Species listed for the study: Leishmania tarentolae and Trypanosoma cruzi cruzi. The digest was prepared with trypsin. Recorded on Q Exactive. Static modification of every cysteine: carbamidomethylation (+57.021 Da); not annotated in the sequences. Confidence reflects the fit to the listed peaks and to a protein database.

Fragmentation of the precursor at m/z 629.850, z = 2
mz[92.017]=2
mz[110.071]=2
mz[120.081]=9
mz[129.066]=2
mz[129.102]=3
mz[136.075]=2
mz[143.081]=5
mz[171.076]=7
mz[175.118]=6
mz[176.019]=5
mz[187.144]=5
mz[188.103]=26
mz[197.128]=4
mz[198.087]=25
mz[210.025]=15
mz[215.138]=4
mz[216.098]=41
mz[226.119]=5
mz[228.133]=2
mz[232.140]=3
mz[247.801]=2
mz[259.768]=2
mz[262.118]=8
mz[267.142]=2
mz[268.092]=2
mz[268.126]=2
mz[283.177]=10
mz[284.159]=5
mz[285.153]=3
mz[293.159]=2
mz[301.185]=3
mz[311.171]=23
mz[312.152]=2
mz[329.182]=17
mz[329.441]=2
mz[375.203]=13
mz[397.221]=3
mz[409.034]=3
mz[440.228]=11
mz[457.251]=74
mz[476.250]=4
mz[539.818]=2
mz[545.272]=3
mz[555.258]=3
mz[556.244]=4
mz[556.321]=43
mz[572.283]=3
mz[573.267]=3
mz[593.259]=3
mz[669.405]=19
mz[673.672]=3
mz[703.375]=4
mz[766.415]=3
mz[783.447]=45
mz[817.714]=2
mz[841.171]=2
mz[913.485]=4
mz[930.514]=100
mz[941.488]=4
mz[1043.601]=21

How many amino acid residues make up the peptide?
Residue count: 11.

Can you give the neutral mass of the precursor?
The calculation (m/z − 1.00728) × 2 returns 1257.685 Da.

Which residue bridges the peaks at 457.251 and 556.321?
A residue mass of 99.068, that of valine (V), matches the observed gap of 99.070.

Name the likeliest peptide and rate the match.
NTIFNIVPQGR, 0.99

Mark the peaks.
120.081 (imm. F); 175.118 (y1); 187.144 (int(TI-CO)); 188.103 (a2); 197.128 (int(VP)); 198.087 (b2-H2O); 215.138 (int(TI)); 216.098 (b2); 226.119 (int(PQ)); 228.133 (int(NI)); 232.140 (y2); 262.118 (int(FN)); 301.185 (a3); 311.171 (b3-H2O); 312.152 (b3-NH3); 329.182 (b3); 375.203 (int(IFN)); 440.228 (y4-NH3); 457.251 (y4); 476.250 (b4); 556.321 (y5); 572.283 (b5-H2O); 573.267 (b5-NH3); 669.405 (y6); 703.375 (b6); 766.415 (y7-NH3); 783.447 (y7); 913.485 (y8-NH3); 930.514 (y8); 1043.601 (y9)